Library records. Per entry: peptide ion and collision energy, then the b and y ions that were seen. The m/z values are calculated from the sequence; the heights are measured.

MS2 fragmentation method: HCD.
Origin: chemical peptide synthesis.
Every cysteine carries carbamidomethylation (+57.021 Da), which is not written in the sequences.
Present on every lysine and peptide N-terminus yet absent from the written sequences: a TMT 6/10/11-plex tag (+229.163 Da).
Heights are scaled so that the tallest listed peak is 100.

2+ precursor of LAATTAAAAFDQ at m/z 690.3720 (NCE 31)
147.076   81 "y1"
262.103   100 "y2"
343.254   9 "b1"
409.172   28 "y3"
414.291   9 "b2"
480.209   8 "y4"
485.328   15 "b3"
551.246   4 "y5"
586.376   17 "b4"
687.424   28 "b5"
758.461   55 "b6"
829.498   72 "b7"
900.535   74 "b8"
971.572   75 "b9"
1118.641   11 "b10"
1233.668   15 "b11"

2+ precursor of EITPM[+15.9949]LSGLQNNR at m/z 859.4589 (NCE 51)
175.119   23 "y1"
289.162   6 "y2"
359.213   100 "b1"
403.205   4 "y3"
472.297   27 "b2"
531.263   3 "y4"
573.345   23 "b3"
644.347   2 "y5"
701.369   7 "y6"
788.401   3 "y7"
901.485   3 "y8"

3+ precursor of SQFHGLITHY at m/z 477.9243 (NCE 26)
182.081   27 "y1"
317.202   5 "b1"
319.140   33 "y2"
365.198   36 "b4++"
393.708   64 "b5++"
420.188   14 "y3"
420.722   19 "y7++"
445.261   43 "b2"
450.250   71 "b6++"
506.793   43 "b7++"
533.272   11 "y4"
557.316   52 "b8++"
592.329   100 "b3"
625.846   17 "b9++"
646.356   14 "y5"
703.377   75 "y6"
729.388   5 "b4"
840.436   10 "y7"
899.494   7 "b6"
1012.578   6 "b7"
1113.625   7 "b8"